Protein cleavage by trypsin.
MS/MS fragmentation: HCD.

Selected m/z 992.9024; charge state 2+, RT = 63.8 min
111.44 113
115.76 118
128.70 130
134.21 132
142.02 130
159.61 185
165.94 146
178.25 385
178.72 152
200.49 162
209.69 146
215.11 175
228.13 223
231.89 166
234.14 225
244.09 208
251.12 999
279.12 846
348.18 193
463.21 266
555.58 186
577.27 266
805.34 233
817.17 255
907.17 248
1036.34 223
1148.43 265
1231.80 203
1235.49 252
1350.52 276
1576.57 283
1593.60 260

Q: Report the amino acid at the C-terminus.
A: Lysine [K].

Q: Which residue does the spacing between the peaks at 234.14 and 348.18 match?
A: The observed gap, 114.04, agrees with the residue mass of asparagine (N), 114.04.

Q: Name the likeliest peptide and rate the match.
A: {"MFINEDSNDNNNNDNSK": "secure, 99%"}

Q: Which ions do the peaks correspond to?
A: a2 = 251.12 | b2 = 279.12 | y14-17 = 1576.57 | y12 = 1350.52 | y4 = 463.21 | y5 = 577.27 | y10 = 1148.43 | y14 = 1593.60 | y11 = 1235.49 | y7 = 805.34 | y2 = 234.14 | internal IN = 228.13 | internal NE = 244.09 | y3 = 348.18

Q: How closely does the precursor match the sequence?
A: Computed m/z 992.9005, giving +1.9 ppm error.

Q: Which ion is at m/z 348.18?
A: The peak at m/z 348.18 is assigned to y3, which represents the last 3 residues (NSK), charge 1+.

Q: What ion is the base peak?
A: That peak, m/z 251.12, is a2: the first 2 residues (MF), charge 1+, minus CO.

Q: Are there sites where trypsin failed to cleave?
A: Missed cleavages: none.